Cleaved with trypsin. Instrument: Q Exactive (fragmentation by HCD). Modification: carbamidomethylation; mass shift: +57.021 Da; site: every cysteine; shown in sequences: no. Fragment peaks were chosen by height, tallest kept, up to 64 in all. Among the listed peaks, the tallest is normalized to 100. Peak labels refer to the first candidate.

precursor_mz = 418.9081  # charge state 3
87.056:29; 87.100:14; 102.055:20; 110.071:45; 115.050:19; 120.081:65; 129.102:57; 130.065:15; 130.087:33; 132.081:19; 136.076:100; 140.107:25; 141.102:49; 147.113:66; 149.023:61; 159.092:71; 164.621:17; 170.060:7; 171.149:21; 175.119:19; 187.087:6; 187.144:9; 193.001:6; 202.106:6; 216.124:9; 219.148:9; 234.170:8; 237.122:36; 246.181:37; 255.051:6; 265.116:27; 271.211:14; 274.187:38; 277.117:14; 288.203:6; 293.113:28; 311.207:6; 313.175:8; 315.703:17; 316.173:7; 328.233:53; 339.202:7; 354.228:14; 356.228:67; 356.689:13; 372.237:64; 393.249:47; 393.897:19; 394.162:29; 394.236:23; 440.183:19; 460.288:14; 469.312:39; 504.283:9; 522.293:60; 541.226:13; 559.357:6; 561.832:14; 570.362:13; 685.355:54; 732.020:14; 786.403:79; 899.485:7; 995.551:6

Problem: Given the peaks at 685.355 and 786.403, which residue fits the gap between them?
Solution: The step is 101.048; threonine (T) has residue mass 101.048 and matches it.

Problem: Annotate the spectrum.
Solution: 147.113 is y1 +K | 246.181 is y2 +V | 393.249 is y3 +F | 522.293 is y4 +E | 685.355 is y5 +Y | 786.403 is y6 +T | 899.485 is y7 +L | 356.228 is b2 +K[GG]L | 469.312 is b3 +L | 570.362 is b4 +T | 129.102 is y1-H2O | 130.087 is y1-NH3 | 504.283 is y4-H2O | 995.551 is y8-NH3 | 339.202 is b2-NH3 | 328.233 is a2 | 237.122 is internal TY-CO | 265.116 is internal TY | 277.117 is internal EF | 293.113 is internal YE | 394.162 is internal TYE | 440.183 is internal YEF | 541.226 is internal TYEF | 102.055 is imm. E | 120.081 is imm. F | 136.076 is imm. Y

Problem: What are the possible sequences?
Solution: K[GG]LLTYEFVK
Match probability: 0.99
Could also be: n/a

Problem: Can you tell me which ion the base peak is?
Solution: The identity of the m/z 136.076 peak is imm. Y: the immonium ion of tyrosine.

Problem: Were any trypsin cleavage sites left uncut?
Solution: No missed sites.

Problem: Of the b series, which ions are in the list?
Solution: b2, b3 and b4.